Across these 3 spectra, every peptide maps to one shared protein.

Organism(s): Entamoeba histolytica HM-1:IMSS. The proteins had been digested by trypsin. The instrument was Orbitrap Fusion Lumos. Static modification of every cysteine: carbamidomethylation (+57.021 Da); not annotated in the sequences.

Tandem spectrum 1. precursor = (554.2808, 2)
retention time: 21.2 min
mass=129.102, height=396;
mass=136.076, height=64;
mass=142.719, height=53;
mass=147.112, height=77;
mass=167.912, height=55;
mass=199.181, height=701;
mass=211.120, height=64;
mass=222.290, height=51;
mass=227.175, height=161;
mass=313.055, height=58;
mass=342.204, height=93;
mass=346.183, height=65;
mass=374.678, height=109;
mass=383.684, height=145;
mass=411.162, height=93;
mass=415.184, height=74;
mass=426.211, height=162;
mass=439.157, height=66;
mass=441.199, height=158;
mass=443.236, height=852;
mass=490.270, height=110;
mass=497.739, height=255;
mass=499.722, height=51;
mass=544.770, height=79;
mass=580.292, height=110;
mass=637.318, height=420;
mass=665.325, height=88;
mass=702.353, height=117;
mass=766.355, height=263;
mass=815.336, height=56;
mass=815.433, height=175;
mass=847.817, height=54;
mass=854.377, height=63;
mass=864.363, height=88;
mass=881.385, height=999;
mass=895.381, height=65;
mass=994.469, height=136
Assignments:
- y3 +GNR, 346.183
- y4 +P, 443.236
- y5 +H, 580.292
- y6 +G, 637.318
- y7 +E, 766.355
- y7^2+, 383.684
- y8 +D, 881.385
- y8^2+, 441.199
- y9 +I, 994.469
- y9^2+, 497.739
- b2 +II, 227.175
- b3 +D, 342.204
- b6 +EGH, 665.325
- y4-NH3, 426.211
- y7-H2O^2+, 374.678
- y8-NH3, 864.363
- a2, 199.181
- int. IDEG, 415.184
- int. DEGH, 439.157
Proposed peptides: {"IIDEGHPGNR": "near certain"}

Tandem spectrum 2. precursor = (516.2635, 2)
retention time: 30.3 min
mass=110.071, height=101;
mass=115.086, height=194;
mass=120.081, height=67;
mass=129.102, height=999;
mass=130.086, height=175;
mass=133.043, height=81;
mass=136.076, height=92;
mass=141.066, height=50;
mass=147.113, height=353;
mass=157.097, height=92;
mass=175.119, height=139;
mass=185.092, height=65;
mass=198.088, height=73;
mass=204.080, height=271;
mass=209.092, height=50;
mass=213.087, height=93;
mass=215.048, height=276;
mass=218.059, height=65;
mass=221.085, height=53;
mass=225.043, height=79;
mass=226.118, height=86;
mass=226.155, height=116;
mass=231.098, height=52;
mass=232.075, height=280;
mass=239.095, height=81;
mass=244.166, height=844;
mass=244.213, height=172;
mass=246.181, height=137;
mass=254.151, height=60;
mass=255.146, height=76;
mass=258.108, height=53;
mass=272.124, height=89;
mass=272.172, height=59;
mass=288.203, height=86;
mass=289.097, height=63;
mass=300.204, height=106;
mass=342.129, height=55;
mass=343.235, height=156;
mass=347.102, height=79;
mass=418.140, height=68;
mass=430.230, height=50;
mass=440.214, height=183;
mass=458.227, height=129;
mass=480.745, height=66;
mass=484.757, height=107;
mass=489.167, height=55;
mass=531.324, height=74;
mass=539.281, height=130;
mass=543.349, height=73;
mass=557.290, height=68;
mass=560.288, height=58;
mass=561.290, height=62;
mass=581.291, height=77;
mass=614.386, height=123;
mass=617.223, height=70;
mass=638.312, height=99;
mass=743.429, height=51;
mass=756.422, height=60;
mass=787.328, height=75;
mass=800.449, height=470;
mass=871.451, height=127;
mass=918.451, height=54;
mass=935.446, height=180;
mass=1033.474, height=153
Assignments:
- y1 +K, 147.113
- y2 +P, 244.166
- y3 +V, 343.235
- y5 +TV, 543.349
- y6 +A, 614.386
- y7 +E, 743.429
- y8 +G, 800.449
- y9^2+ +C, 480.745
- b2 +AC, 232.075
- b3 +G, 289.097
- b4 +E, 418.140
- y1-H2O, 129.102
- y1-NH3, 130.086
- y2-H2O, 226.155
- a2, 204.080
- int. GEA, 258.108
- int. CGE, 347.102
- immonium C(cam), 133.043
Proposed peptides: {"ACGEATVVPK": "near certain"}

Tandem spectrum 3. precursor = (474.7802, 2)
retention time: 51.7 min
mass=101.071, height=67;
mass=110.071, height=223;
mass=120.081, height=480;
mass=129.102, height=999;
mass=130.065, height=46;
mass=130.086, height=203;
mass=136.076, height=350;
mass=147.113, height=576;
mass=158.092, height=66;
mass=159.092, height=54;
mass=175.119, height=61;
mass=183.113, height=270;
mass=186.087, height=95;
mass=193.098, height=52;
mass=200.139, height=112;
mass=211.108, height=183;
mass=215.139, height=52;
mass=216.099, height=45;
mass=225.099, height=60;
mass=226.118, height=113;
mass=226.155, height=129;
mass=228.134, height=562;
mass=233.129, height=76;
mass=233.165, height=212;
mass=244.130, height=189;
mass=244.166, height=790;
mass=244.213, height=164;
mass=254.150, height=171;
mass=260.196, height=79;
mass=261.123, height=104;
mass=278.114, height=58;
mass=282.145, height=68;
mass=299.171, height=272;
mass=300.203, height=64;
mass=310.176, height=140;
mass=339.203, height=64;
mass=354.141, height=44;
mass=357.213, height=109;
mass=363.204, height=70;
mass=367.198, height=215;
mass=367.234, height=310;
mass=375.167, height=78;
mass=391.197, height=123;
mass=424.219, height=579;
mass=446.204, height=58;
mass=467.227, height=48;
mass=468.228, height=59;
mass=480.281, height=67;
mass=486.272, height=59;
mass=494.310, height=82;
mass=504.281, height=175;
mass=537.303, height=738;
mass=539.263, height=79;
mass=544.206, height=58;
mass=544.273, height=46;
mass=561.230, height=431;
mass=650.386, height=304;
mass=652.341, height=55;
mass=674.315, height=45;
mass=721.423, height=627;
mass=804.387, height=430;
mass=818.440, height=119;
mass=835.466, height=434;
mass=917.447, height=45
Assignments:
- y1 +K, 147.113
- y2 +Y, 310.176
- y3 +G, 367.198
- y4 +G, 424.219
- y5 +I, 537.303
- y6 +L, 650.386
- y7 +A, 721.423
- y8 +N, 835.466
- b2 +LN, 228.134
- b3 +A, 299.171
- y1-H2O, 129.102
- y1-NH3, 130.086
- y8-NH3, 818.440
- b2-NH3, 211.108
- b3-NH3, 282.145
- a2, 200.139
- int. NA-CO, 158.092
- int. NA, 186.087
- int. GGY, 278.114
- int. IGGY, 391.197
- immonium Y, 136.076
Proposed peptides: {"LNALIGGYK": "near certain"}

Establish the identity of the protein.
Eukaryotic translation initiation factor eIF-5 (EHI_129770, C4M5Q8).

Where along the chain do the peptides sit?
ACGEATVVPK (125-134), IIDEGHPGNR (203-212), LNALIGGYK (213-221).

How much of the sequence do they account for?
The sequence coverage is 29 of 349 residues, equal to 8%.